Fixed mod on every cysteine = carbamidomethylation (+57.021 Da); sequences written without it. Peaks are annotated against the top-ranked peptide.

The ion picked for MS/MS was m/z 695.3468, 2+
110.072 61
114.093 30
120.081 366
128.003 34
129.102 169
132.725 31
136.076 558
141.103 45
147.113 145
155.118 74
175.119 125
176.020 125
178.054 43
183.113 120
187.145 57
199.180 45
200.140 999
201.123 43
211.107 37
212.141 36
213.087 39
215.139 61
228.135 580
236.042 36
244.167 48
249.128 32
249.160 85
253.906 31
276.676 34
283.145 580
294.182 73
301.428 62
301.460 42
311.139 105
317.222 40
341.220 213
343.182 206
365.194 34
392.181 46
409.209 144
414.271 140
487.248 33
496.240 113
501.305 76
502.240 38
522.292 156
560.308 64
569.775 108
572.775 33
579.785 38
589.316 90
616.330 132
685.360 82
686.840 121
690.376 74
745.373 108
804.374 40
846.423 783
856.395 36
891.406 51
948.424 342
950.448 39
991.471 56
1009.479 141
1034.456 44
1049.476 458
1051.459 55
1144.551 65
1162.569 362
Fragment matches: 129.102 y1-H2O, 147.113 y1, 200.140 a2, 211.107 b2-NH3, 228.135 b2, 317.222 y3, 341.220 b3, 560.308 y5, 572.775 y11-H2O²⁺, 686.840 precursor-NH3²⁺, 804.374 y7, 891.406 y8, 948.424 y9, 1049.476 y10, 1144.551 y11-H2O, 1162.569 y11
Candidate: NILTGSEDNEAVK, 0.99
Elemental formula: C57H96N16O24
Intensity explained: 39%
Protein match: S100 calcium-binding protein U (s100u, A5WW31)
Residues: 37-49
Organism: Danio rerio
Precursor neutral mass: 1388.679 Da
Stretches of unproven order: N1-I2, E7-D8, N9-E10, A11-V12

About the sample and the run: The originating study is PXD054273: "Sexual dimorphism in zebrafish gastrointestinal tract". Source species: Danio rerio. Recorded for this sample: material: gastrointestinal tract. Enzyme: trypsin. The measurements used Q Exactive HF as the mass spectrometer and HCD for fragmentation.